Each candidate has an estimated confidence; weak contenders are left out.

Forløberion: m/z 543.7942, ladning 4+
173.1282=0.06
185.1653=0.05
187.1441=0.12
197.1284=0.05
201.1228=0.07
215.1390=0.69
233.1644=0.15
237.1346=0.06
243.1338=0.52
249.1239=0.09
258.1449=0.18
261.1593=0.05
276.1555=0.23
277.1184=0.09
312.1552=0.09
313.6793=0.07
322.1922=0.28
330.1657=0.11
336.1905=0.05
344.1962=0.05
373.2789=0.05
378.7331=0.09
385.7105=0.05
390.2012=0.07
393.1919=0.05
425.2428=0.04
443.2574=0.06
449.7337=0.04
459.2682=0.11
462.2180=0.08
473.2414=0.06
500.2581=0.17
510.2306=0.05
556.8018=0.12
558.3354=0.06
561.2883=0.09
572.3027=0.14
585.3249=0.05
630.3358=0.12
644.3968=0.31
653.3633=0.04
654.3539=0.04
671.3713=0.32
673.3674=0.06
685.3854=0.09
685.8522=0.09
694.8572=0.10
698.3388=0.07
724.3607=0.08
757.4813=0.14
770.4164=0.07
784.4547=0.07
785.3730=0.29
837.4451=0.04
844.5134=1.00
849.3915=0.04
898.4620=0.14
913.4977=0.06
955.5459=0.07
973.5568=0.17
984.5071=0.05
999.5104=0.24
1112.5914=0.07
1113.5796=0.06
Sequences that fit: {"KKADEVLEFLTISHVADEK": "very strong, 99%"}
Calculated monoisotopic mass: 2171.1474 Da | Matched intensity: 36% | From protein: Amino acid/amide ABC transporter ATP-binding protein 1, HAAT family (Pden_3931, A1B903) | Protein positions: 137-155 | Protein's organism: Paracoccus denitrificans | Stretches of unproven order: K1-D4, A16-D17, E18-K19
Annotation:
- y2+, 276.1555
- y4+, 462.2180
- y5+, 561.2883
- y6+, 698.3388
- y7+, 785.3730
- y7++, 393.1919
- y8+, 898.4620
- y8++, 449.7337
- y9+, 999.5104
- y9++, 500.2581
- y10+, 1112.5914
- y10++, 556.8018
- y11++, 630.3358
- y12++, 694.8572
- b4+, 443.2574
- b5+, 572.3027
- b6+, 671.3713
- b6++, 336.1905
- b7+, 784.4547
- b8+, 913.4977
- y2-H2O+, 258.1449
- y12-H2O++, 685.8522
- b6-H2O+, 653.3633
- b12-H2O++, 685.3854
- internal LEF, 390.2012
Likely co-fragmented peptide: LESLVGDLIK (2+, m/z 543.82): b2+ 243.1338, b3+ 330.1657, y3+ 373.2789, y6+ 644.3968, y7+ 757.4813, y8+ 844.5134, y9+ 973.5568

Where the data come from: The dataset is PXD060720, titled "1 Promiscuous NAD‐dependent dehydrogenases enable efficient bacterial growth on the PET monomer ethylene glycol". The biological source of the sample is Paracoccus denitrificans SD1. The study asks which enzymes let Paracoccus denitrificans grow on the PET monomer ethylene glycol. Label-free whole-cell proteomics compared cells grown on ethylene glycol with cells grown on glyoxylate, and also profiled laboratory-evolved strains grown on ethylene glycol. Conditions of this sample: material: cells. The enzyme used for digestion was trypsin. Spectra were recorded on Orbitrap Exploris 480 using HCD fragmentation.